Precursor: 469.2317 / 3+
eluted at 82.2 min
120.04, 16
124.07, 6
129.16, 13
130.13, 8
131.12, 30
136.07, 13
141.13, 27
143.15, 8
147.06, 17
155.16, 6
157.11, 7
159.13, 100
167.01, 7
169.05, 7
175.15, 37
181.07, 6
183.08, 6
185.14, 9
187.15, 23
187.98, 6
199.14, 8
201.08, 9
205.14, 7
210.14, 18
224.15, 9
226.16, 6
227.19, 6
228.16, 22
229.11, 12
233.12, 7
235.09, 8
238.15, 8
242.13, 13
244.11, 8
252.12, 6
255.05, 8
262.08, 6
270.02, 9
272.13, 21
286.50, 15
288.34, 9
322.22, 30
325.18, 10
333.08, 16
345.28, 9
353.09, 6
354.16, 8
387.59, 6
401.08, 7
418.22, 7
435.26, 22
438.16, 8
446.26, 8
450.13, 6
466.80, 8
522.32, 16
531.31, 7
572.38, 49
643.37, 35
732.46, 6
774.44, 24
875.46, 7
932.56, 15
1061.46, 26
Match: GTSVEGTMAHLFR, 0.99
Modified residues: none | Chemical formula: C60H96N18O19S | Monoisotopic mass: 1404.6820 Da | Explained intensity: 55% | Backbone bonds with an ion: 10 of 12 | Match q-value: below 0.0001 | Source protein: ubiquitinyl hydrolase 1 (AB1Y20_003766, A0AB34J5M5) | Protein positions: 294-306 | Species: Prymnesium parvum | Residues whose order the peaks leave open: G1-T2, S3-V4
Ion assignments:
y_1+ +R	175.15
y_2+ +F	322.22
y_3+ +L	435.26
y_4+ +H	572.38
y_5+ +A	643.37
y_6+ +M	774.44
y_7+ +T	875.46
y_7++	438.16
y_8+ +G	932.56
y_8++	466.80
y_9+ +E	1061.46
b_2+ +GT	159.13
b_4+ +SV	345.28
y_1-H2O+	157.11
y_9-H2O++	522.32
b_2-H2O+	141.13
b_3-H2O+	228.16
a_2+	131.12
a_5+	446.26
F immonium	120.04

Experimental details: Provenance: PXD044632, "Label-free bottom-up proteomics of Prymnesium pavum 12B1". The sample material stems from Prymnesium parvum. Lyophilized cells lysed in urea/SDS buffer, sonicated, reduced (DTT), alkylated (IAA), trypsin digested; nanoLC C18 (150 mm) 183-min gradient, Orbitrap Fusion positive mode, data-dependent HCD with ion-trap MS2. Experimental condition: strain: 12B1; material: lyophilized cell pellet; extract: tryptic peptides (urea/SDS lysate). Digestion enzyme: trypsin. Spectra were recorded on Orbitrap Fusion using HCD fragmentation. MS2 resolution: low (0.5 m/z tolerance).